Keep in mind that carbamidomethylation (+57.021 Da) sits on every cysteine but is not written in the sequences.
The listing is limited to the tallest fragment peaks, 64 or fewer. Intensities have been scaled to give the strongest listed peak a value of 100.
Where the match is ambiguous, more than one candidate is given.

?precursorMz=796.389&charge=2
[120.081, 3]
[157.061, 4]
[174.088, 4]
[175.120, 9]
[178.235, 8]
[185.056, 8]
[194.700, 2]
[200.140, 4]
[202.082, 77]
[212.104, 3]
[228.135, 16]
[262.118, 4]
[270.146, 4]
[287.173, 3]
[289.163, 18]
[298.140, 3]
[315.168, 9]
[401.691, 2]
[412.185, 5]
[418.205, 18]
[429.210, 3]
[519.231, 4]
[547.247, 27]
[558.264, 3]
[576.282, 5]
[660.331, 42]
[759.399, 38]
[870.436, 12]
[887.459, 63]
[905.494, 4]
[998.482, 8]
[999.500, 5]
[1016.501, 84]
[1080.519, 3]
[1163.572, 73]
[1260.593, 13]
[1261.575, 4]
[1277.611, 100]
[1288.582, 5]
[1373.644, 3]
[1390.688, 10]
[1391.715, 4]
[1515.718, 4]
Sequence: SNINFEQVLEENR [almost certain, 99%]
Calculated monoisotopic mass: 1590.7638 Da
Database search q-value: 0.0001
Source protein: RNA helicase (LOC113495785, A0A7E5VQB6)
Organism: Trichoplusia ni
Residues the ladder does not order: S1-N2
Fragment matches:
175.120	y1
289.163	y2
418.205	y3
547.247	y4
660.331	y5
759.399	y6
887.459	y7
1016.501	y8
1163.572	y9
1277.611	y10
1390.688	y11
202.082	b2
315.168	b3
429.210	b4
576.282	b5
870.436	y7-NH3
998.482	y8-H2O
1260.593	y10-NH3
185.056	b2-NH3
298.140	b3-NH3
412.185	b4-NH3
558.264	b5-H2O
174.088	a2
287.173	a3
200.140	internal NI-CO
228.135	internal NI
262.118	internal NF
120.081	immonium F

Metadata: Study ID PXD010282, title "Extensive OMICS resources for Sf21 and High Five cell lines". Species listed for the study: Spodoptera frugiperda and Trichoplusia ni. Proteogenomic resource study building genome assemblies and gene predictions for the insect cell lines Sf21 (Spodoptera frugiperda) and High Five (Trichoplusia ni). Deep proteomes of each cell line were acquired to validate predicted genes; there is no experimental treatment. Recorded for this sample: strain: High Five; material: cells; extract: tryptic peptides, high pH reversed-phase prefractionated; method: MaxQuant Andromeda peak list, HCD FTMS. Proteins were digested with trypsin. Processing: isotope clusters collapsed and converted to charge 1; other peaks left as measured.